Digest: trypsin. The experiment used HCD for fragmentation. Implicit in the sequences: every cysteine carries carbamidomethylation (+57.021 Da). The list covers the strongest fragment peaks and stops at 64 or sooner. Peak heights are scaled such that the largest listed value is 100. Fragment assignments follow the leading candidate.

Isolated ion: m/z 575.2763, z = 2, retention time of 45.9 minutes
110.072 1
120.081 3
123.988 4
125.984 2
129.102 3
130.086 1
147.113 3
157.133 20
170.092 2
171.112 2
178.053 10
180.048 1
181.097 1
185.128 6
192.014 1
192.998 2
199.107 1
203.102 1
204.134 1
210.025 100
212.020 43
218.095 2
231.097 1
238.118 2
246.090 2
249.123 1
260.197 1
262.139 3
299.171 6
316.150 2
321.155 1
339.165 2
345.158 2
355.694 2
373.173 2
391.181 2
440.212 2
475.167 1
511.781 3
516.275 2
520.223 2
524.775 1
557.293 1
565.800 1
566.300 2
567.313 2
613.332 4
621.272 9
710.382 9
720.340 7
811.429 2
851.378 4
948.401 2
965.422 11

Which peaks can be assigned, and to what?
147.113 y1 | 262.139 y2 | 391.181 y3 | 520.223 y4 | 621.272 y5 | 720.340 y6 | 851.378 y7 | 965.422 y8 | 185.128 b2 | 299.171 b3 | 129.102 y1-H2O | 130.086 y1-NH3 | 373.173 y3-H2O | 948.401 y8-NH3 | 157.133 a2 | 345.158 NMV internal | 475.167 TEED internal

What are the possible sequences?
AINMVTEEDK
Reliability: confident

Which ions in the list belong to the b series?
b2 and b3.